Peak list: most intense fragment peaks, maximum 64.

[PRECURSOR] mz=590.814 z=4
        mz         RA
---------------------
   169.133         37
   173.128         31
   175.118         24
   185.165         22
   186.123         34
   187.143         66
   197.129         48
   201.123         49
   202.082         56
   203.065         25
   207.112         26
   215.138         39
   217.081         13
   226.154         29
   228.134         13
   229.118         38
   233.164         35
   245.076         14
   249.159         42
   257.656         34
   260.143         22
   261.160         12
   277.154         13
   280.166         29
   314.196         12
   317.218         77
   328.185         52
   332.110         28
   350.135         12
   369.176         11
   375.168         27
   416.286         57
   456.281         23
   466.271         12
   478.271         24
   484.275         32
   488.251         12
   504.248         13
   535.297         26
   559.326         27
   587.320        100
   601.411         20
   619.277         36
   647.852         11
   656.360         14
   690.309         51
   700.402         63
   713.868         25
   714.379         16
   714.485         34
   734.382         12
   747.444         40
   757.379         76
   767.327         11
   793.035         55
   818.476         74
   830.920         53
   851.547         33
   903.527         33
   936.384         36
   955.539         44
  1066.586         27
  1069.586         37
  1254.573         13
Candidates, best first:
1. MKDLVIFSDELNHASMIVGIK - 0.99
Modified residues: none
Share of listed intensity explained: 44%
Backbone bonds with an ion: 14 of 20
From protein: 5-aminolevulinate synthase, mitochondrial (HEM1, P09950)
Species: Saccharomyces cerevisiae
Residues whose order the peaks leave open: M1-K2, E10-L11, S15-I17, G19-K21
Peaks accounted for:
b(2) 260.143
y(3) 317.218
int DLV 328.185
int SDE 332.110
int FSD 350.135
b(3) 375.168
y(4) 416.286
int KDLV 456.281
y(9)^2+ 478.271
b(4) 488.251
y(10)^2+ 535.297
a(5) 559.326
b(5) 587.320
y(12)-17^2+ 647.852
y(12)^2+ 656.360
b(6) 700.402
y(13)^2+ 713.868
y(7) 747.444
y(14)^2+ 757.379
y(8) 818.476
y(15)^2+ 830.920
y(9) 955.539
y(10) 1069.586

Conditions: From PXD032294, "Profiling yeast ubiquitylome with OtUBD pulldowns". Species: Saccharomyces cerevisiae. Conditions of this sample: material: whole cell lysate, affinity pulldown eluate; medium: YPD; time: mid-exponential phase. Digestion: trypsin. Measurements were performed with Q Exactive as the instrument.